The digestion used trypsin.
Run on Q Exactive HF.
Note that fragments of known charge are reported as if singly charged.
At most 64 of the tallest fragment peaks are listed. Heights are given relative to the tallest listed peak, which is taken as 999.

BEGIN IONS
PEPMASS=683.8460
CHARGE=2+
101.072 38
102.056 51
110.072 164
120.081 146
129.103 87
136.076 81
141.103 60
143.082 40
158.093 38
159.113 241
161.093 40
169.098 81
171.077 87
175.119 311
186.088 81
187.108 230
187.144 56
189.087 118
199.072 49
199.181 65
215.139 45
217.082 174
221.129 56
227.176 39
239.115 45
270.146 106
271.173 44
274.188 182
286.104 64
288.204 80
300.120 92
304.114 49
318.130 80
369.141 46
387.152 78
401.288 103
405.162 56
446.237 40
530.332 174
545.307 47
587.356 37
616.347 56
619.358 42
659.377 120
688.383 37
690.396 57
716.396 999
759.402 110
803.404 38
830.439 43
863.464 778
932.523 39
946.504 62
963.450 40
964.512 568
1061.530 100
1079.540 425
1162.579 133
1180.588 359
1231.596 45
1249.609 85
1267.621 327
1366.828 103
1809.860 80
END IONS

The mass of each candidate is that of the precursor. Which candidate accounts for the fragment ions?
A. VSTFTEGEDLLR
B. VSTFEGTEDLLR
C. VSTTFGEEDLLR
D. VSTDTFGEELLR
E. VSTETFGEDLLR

D, VSTDTFGEELLR. Series b and y, matched ions: 7 for A, 7 for B, 7 for C, 12 for D and 7 for E.

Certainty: 99%
Fragment matches:
102.056  imm E
120.081  imm F
158.093  y_1-17
159.113  a_2
161.093  internal ST-28
169.098  b_2-18
171.077  internal ST-18
175.119  y_1
187.108  b_2
189.087  internal ST
199.072  internal TD-18
199.181  internal LL-28
217.082  internal TD
227.176  internal LL
270.146  b_3-18
286.104  internal STD-18
288.204  y_2
300.120  internal TDT-18
304.114  internal STD
318.130  internal TDT
401.288  y_3
405.162  internal STDT
530.332  y_4
659.377  y_5
716.396  y_6
863.464  y_7
946.504  y_8-18
964.512  y_8
1061.530  y_9-18
1079.540  y_9
1162.579  y_10-18
1180.588  y_10
1249.609  y_11-18
1267.621  y_11